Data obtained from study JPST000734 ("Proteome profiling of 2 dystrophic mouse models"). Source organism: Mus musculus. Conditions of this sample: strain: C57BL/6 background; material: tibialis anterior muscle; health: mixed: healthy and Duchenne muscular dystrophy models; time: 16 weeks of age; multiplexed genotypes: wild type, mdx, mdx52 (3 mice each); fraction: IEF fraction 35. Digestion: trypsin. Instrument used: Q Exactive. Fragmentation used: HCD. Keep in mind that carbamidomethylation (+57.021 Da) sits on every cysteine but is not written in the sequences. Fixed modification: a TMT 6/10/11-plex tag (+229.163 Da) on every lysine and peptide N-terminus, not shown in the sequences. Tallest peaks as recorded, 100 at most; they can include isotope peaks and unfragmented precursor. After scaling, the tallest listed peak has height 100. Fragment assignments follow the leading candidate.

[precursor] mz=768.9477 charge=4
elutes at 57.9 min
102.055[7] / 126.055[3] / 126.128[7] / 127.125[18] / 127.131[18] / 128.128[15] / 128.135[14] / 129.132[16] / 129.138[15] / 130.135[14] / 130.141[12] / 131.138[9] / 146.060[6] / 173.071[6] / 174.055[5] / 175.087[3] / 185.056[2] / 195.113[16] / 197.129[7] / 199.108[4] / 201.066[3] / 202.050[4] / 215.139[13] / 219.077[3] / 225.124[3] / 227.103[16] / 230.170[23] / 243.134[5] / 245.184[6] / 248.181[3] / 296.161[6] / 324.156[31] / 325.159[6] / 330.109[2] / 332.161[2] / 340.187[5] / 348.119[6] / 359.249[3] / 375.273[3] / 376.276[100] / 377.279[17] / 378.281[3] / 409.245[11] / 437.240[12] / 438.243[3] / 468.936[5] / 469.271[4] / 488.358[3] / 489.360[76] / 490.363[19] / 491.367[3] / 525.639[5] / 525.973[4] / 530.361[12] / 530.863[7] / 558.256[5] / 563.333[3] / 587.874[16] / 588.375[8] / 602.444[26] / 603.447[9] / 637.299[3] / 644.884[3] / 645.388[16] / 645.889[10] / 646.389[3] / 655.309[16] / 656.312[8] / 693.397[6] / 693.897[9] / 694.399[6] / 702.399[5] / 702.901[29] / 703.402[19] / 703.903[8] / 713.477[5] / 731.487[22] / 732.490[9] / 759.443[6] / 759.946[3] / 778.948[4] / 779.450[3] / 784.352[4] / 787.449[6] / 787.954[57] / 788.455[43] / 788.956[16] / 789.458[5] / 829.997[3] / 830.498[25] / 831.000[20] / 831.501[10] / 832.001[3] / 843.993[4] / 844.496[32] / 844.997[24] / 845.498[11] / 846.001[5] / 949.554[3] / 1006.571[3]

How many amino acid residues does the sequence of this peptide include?
Residues: 18.

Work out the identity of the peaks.
y1+ 376.276
y2+ 489.360
y2++ 245.184
y3+ 602.444
y4+ 731.487
y5+ 949.554
y9++ 693.397
b3++ 530.361
b4++ 587.874
b5++ 645.388
b6++ 702.901
b6+++ 468.936
b7++ 759.443
b8++ 787.954
b8+++ 525.639
b9++ 844.496
b9+++ 563.333
y1-NH3+ 359.249
y4-H2O+ 713.477
b6-H2O++ 693.897
b8-H2O++ 778.948
int(PP) 195.113
int(PE-CO) 199.108
int(EI-CO) 215.139
int(EI-H2O) 225.124
int(PE) 227.103
int(EI) 243.134
int(PPE) 324.156
int(W(diox)E-H2O) 330.109
int(IW(diox)) 332.161
int(PEI) 340.187
int(W(diox)E) 348.119
int(IPPE) 437.240
int(PEIW(diox)) 558.256
int(PPEIW(diox)) 655.309
int(PPEIW(diox)E) 784.352
immonium E 102.055
cleaved tag 230.170
tag reporter 126.128
tag reporter 127.125
tag reporter 127.131
tag reporter 128.128
tag reporter 128.135
tag reporter 129.132
tag reporter 129.138
tag reporter 130.135
tag reporter 130.141
tag reporter 131.138
int(PPE) iso1 325.159
y1+ iso1 377.279
y1+ iso2 378.281
int(IPPE) iso1 438.243
b6+++ iso1 469.271
y2+ iso1 490.363
y2+ iso2 491.367
b8+++ iso1 525.973
b3++ iso1 530.863
b4++ iso1 588.375
y3+ iso1 603.447
b5++ iso1 645.889
b5++ iso2 646.389
int(PPEIW(diox)) iso1 656.312
b6-H2O++ iso1 694.399
b6++ iso1 703.402
b6++ iso2 703.903
y4+ iso1 732.490
b7++ iso1 759.946
b8-H2O++ iso1 779.450
b8++ iso1 788.455
b8++ iso2 788.956
b8++ iso3 789.458
b9++ iso1 844.997
b9++ iso2 845.498
b9++ iso3 846.001

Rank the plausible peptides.
KKDDDDLGIPPEIW(diox)ELLK (prob. 90%)

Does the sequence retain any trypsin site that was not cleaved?
2 found, after K1 and K2.

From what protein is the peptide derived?
Myosin-binding protein C, fast-type (Mybpc2, Q5XKE0), residues 197 to 214.

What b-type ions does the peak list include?
b3, b4, b5, b6, b7, b8 and b9.